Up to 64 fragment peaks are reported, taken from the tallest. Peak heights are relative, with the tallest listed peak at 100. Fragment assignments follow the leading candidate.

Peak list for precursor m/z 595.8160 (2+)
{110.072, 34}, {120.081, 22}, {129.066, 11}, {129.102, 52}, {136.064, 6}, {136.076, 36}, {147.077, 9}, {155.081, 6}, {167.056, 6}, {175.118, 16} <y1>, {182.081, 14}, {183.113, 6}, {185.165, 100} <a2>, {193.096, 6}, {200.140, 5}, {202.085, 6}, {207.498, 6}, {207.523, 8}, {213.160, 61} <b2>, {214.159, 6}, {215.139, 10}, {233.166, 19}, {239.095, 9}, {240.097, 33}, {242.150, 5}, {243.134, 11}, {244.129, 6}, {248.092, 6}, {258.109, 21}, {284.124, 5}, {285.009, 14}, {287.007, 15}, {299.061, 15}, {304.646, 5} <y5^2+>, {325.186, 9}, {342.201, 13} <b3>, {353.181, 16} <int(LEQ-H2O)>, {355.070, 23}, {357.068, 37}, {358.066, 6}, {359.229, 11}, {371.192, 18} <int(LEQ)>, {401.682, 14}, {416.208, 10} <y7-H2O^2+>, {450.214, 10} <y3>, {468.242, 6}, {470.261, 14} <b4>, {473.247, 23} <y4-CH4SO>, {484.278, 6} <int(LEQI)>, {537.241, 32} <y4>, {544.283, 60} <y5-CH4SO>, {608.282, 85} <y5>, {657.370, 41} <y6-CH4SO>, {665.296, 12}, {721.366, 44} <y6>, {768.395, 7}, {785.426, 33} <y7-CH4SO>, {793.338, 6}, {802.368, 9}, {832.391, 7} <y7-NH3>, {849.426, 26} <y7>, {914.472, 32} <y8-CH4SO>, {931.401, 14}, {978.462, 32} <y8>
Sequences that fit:
- VLEQIASQM[Oxidation]R: secure, 99%
Calculated mass: 1189.6125 Da; Precursor error: +4.1 ppm; Share of listed intensity explained: 55%; Cleavages seen: 7 of 9; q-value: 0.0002

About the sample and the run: Proteins were digested with trypsin. For these measurements the instrument was Q Exactive and fragmentation was done by HCD.